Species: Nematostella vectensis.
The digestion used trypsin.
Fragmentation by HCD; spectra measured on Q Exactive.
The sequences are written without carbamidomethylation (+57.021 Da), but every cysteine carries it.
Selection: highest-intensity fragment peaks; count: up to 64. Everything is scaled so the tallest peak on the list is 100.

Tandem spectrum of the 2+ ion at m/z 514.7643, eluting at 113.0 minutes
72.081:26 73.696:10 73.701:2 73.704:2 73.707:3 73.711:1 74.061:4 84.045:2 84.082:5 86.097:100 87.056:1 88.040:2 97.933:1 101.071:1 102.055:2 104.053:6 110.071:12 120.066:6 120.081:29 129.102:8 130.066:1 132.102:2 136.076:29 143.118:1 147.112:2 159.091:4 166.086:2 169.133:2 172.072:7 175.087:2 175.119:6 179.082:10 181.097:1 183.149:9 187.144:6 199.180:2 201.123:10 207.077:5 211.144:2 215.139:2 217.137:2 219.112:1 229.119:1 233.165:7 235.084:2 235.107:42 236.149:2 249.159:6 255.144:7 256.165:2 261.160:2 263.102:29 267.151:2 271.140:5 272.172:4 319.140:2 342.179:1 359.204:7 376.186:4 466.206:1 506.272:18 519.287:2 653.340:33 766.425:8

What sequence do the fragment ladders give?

The precursor at m/z 514.7643 with charge 2+ has a neutral mass of 1027.514 Da.

y ladder (C-terminus first), start = water + proton (19.018):
y1 175.119: +156.101 = R
y2 272.172: +97.053 = P
y3 359.204: +87.032 = S
y4 506.272: +147.068 = F
y5 653.340: +147.068 = F
y6 766.425: +113.085 = L/I
Difference between MH+ and the last y ion: 262.10 = possibly D + F, or M + M (order not shown)

Stepping through the b ions from the N-terminus, beginning from a proton (1.007):
b2 263.102: +262.095 = possibly D + F, or M + M (order not shown)
b3 376.186: +113.084 = L/I

Putting the steps together: <gap 262.095>LFFSPR. This is not a full sequence. Leu and Ile weigh the same, so both are written L.

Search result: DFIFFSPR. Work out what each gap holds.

Gap 262.095 -> DF (262.095)
Peptide mass: 1027.513 Da (calculated).

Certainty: confident, 99%
Matched peaks:
immonium L/I 86.097
a2 235.107
y5 653.340
b2 263.102
immonium F 120.081
y4 506.272
y6 766.425
int. FI-28 233.165
y3 359.204
y2-17 255.144
y1 175.119
b3 376.186
y2 272.172
a1 88.040
int. FI 261.160
y3-17 342.179